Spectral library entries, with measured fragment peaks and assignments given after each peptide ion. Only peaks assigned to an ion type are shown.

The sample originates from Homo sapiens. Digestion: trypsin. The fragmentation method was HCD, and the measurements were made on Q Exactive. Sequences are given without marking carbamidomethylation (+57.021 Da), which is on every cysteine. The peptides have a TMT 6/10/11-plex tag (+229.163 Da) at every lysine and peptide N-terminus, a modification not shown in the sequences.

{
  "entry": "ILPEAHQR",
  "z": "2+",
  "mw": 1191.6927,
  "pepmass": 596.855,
  "mass_to_charge": [110.0713,175.1190,230.1703,286.1512,315.2596,343.2546,423.2103,445.7687,456.3392,509.7984,511.2739,588.3408,682.4348,720.3438,737.3698,753.4723,850.4536],
  "rel_int": [78,51,100,13,42,66,15,11,58,11,47,14,38,16,61,43,47],
  "ann": ["immonium H","y1","intact tag","y2-NH3","a1","b1","y3-NH3","b6^2","b2","b7^2","y4","precursor-NH3^2","b4","y6-NH3","y6","b5","y7"]
}
ID confidence: almost certain, 99%

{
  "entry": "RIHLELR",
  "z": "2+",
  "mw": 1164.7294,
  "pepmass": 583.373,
  "mass_to_charge": [110.0714,158.0926,175.1191,230.1705,251.1506,271.1771,288.2034,386.2721,431.2617,439.7752,482.3274,496.3167,574.8598,619.3890,636.4156,667.3895,732.4745,780.4736,850.5475,861.5159,878.5426],
  "rel_int": [11,6,43,18,5,6,60,11,13,17,5,7,100,13,5,6,6,14,16,10,29],
  "ann": ["immonium H","y1-NH3","y1","intact tag","int. IH","y2-NH3","y2","b1","b5-NH3^2","b5^2","b2-NH3","b6^2","precursor-NH3^2","b3-NH3","b3","y5","b4-NH3","y6","a5","b5-NH3","b5"]
}
ID confidence: almost certain, 98%

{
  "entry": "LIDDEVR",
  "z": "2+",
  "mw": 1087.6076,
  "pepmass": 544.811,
  "mass_to_charge": [102.0550,158.0925,175.1191,230.1704,245.0771,257.1610,274.1877,315.2597,343.2547,344.1456,360.1039,403.2302,456.3391,518.2573,571.3660,633.2845,686.3932,746.3698,787.4409,815.4360,886.5142,914.5126],
  "rel_int": [6,20,84,51,6,13,100,18,32,6,5,43,14,43,38,10,89,16,22,64,5,6],
  "ann": ["immonium E","y1-NH3","y1","intact tag","int. DE","y2-NH3","y2","a1","b1","int. IDD","int. DDE","y3","b2","y4","b3","y5","b4","y6","a5","b5","a6","b6"]
}
ID confidence: almost certain, 99%